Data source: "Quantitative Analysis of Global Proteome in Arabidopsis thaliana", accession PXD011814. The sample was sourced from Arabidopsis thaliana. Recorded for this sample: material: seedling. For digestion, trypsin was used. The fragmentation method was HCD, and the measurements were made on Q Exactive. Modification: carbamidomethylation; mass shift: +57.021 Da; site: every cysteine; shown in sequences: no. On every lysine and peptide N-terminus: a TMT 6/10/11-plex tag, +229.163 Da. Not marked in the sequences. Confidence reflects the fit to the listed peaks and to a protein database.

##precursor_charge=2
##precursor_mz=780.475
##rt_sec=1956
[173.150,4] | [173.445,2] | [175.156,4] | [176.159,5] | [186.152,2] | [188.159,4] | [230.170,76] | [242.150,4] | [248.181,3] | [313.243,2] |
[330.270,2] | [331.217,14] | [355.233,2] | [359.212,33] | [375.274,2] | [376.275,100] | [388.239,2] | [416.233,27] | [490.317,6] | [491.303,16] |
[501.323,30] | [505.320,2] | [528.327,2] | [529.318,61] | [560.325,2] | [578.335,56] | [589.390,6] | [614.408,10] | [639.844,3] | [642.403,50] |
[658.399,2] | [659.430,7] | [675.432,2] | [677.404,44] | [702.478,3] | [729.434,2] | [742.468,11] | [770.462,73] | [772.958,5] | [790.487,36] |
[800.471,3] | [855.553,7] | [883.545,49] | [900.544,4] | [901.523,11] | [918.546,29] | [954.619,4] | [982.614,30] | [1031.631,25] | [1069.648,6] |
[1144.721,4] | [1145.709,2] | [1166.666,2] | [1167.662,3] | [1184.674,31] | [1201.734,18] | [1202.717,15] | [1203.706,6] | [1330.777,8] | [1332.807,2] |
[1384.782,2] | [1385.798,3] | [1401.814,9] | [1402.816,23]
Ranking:
* EGLLQLVSDK (99%)
Modifications: only the fixed ones
Cleavages seen: 9 of 9
Fragment ions:
376.275,y1
230.170,whole tag
770.462,b5
529.318,b3
578.335,y3
642.403,b4
883.545,b6
677.404,y4
790.487,y5
359.212,b1
1184.674,b9
501.323,a3
982.614,b7
918.546,y6
416.233,b2
1031.631,y7
1201.734,y9
491.303,y2
331.217,a1
901.523,y6-NH3
742.468,a5
614.408,a4
855.553,a6
1069.648,b8
242.150,internal LQ
900.544,y6-H2O
954.619,a7
1144.721,y8
355.233,internal LLQ
388.239,a2
560.325,y3-H2O
1166.666,b9-H2O